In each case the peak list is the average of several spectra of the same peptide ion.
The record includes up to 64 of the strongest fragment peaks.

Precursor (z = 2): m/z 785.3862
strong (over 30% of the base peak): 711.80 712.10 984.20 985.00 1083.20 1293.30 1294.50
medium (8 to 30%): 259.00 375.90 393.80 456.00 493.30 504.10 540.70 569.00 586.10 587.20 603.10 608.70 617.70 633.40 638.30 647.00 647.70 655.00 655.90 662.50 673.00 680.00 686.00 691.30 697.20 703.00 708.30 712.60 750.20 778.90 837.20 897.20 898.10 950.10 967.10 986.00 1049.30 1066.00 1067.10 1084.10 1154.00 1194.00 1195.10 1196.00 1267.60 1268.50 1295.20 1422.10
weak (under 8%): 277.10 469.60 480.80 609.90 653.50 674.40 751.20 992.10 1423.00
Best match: GMINAVSFM[Oxidation]VKVEE
Match confidence: 99%
Competing matches: n/a
Modifications: oxidation on M9
Molecular formula: C68H112N16O22S2
Share of listed intensity explained: 50%
Source protein: Large ribosomal subunit protein uL30 (rpmD, P0AG51)
Protein positions: 46-59
Order taken from the database: G1-M2, I3-A5
Identified fragments: y8+ 984.20 | b13++ 711.80 | y9+ 1083.20 | b12+ 1293.30 | b12+ isotope 1294.50 | b6-NH3+ 569.00 | y4+ 504.10 | y7+ 897.20 | b6+ 586.10 | y6+ 750.20 | y12++ 691.30 | b9+ 967.10 | b7-H2O+ 655.00 | y9+ isotope 1084.10 | y5+ 603.10 | b10-NH3+ 1049.30 | y7+ isotope 898.10 | b6+ isotope 587.20 | b7+ 673.00 | b9-NH3+ 950.10 | y3+ 375.90 | y2+ 277.10 | y6+ isotope 751.20

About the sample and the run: The sample under study is from Escherichia coli. Frag. method: CID. MS2 resolution: low (0.5 m/z tolerance).